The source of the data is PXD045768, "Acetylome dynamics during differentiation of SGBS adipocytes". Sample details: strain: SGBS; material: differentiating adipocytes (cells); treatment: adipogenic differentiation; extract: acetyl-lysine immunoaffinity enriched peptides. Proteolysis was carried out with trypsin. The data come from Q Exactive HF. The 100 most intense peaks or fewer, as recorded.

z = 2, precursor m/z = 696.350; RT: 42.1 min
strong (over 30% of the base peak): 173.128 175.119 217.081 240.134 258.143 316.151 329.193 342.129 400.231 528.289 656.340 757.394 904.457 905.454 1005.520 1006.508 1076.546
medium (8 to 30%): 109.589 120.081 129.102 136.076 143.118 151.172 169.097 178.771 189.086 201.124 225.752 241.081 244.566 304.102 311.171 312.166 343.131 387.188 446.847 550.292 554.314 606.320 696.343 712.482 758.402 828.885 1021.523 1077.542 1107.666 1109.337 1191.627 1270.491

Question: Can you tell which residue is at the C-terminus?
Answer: Arginine [R].

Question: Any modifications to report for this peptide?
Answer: None to report.

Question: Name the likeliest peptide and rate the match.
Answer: TDVATFTQGAAPGR (firm)

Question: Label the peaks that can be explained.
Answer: 120.081: Imm-F, 169.097: int(AP), 175.119: y1, 189.086: a2, 217.081: b2, 240.134: int(AAP), 312.166: y3-NH3, 316.151: b3, 329.193: y3, 387.188: b4, 400.231: y4, 528.289: y6, 656.340: y7, 757.394: y8, 758.402: y8 iso1, 904.457: y9, 905.454: y9 iso1, 1005.520: y10, 1076.546: y11, 1077.542: y11 iso1

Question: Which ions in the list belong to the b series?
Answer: b2, b3 and b4.

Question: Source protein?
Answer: Perilipin-4 (PLIN4, Q96Q06), residues 1118 to 1131.

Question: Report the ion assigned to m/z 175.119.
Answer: You are looking at y1 at m/z 175.119, which corresponds to the last residue (R), charge 1+.